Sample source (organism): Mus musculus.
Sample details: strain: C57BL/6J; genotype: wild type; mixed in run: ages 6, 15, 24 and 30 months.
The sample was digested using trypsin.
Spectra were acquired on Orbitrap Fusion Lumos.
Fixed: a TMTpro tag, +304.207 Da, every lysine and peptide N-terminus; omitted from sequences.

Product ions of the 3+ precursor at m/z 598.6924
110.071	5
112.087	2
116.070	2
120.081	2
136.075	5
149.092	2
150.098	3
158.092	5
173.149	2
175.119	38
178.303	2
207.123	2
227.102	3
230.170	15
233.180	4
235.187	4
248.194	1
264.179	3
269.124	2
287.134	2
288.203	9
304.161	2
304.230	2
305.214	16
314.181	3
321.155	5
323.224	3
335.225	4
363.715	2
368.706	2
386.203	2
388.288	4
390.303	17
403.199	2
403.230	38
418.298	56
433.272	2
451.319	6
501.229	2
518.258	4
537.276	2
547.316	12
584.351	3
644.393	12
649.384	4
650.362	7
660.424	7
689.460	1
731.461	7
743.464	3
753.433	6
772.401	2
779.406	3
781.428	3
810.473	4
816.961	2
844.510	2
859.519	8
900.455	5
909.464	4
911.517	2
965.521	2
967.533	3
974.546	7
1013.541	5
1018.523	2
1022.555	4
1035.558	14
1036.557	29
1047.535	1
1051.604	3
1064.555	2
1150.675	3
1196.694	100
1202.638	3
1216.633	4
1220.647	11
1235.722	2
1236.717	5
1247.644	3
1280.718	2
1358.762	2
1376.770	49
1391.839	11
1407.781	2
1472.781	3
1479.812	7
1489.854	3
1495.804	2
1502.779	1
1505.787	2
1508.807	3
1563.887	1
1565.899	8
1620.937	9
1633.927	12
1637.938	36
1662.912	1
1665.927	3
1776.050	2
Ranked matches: {"LPEVTKDVER": "99%"}
Modified residues: only the fixed ones
Elemental formula: C67[13C]14H138N16[15N]4O24
Theoretical neutral mass: 1793.0544 Da
Error: +0.5 ppm
Share of listed intensity explained: 39%
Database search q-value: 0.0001
Protein's organism: Mus musculus
Order taken from the database: P2-E3
Identified fragments:
y1: 175.119
y2: 304.161
y3: 403.230
y4: 518.258
y6: 1051.604
y7: 1150.675
y9: 1376.770
b1: 418.298
b3: 644.393
b4: 743.464
b5: 844.510
b7: 1391.839
b9(2+): 810.473
y1-NH3: 158.092
y2-NH3: 287.134
y3-NH3: 386.203
y4-NH3: 501.229
y9-H2O: 1358.762
a1: 390.303
int(TKD): 649.384
int(PEVTK): 859.519
int(PEVTKD): 974.546
immonium R-NH3: 112.087
intact tag: 305.214